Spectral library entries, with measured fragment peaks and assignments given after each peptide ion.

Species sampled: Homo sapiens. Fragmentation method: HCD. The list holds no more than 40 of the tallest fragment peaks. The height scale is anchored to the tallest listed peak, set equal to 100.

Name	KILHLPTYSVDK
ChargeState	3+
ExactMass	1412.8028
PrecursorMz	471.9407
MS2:
110.071 <21> "imm. H"
129.102 <31> "y1-18"
130.086 <13> "y1-17"
133.086 <25>
136.075 <12> "imm. Y"
147.112 <19> "y1"
151.095 <10>
171.112 <12> "int. PT-28"
175.059 <11>
195.122 <33>
197.164 <10>
199.108 <15> "int. PT"
217.106 <12>
223.154 <10> "int. LH-28"
224.156 <11>
246.667 <17> "b4^2"
251.149 <40> "int. LH"
261.133 <29>
279.142 <11>
289.126 <15>
307.137 <21>
325.147 <10>
364.233 <31> "int. ILH"
392.227 <24>
405.204 <78> "y7^2"
427.154 <11>
447.305 <11>
448.239 <19> "y4"
464.956 <54>
473.953 <14>
475.301 <33> "b4-17"
492.327 <92> "b4"
530.268 <19>
605.410 <24> "b5"
611.305 <32> "y5"
663.296 <12> "int. PTYSVD"
712.347 <46> "y6"
722.335 <10>
791.386 <14> "y7-18"
809.402 <100> "y7"
//
Match probability: 99%

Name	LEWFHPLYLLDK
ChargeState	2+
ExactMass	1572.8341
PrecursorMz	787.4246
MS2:
110.072 <28> "imm. H"
120.081 <12> "imm. F"
129.102 <23> "y1-18"
130.086 <17> "y1-17"
147.113 <23> "y1"
159.092 <79> "imm. W"
178.134 <14>
211.145 <16> "int. PL"
215.139 <25> "a2"
217.133 <28>
243.134 <24> "b2"
245.130 <21>
261.160 <42>
262.140 <32> "y2"
285.134 <16> "int. FH"
289.158 <19>
306.160 <11>
316.166 <19>
356.145 <18>
360.192 <14>
374.208 <36> "int. PLY"
375.222 <23> "y3"
429.213 <25> "b3"
449.221 <11>
471.214 <21> "int. WFH"
487.292 <29> "int. PLYL"
488.304 <20> "y4"
609.330 <15>
651.370 <21> "y5"
685.347 <17> "a5"
713.341 <24> "b5"
715.420 <14>
749.422 <17>
861.508 <100> "y7"
980.558 <16> "y8-18"
991.546 <15>
998.566 <19> "y8"
1145.640 <12> "y9"
1217.649 <31>
1288.682 <15>
//
Match probability: 99%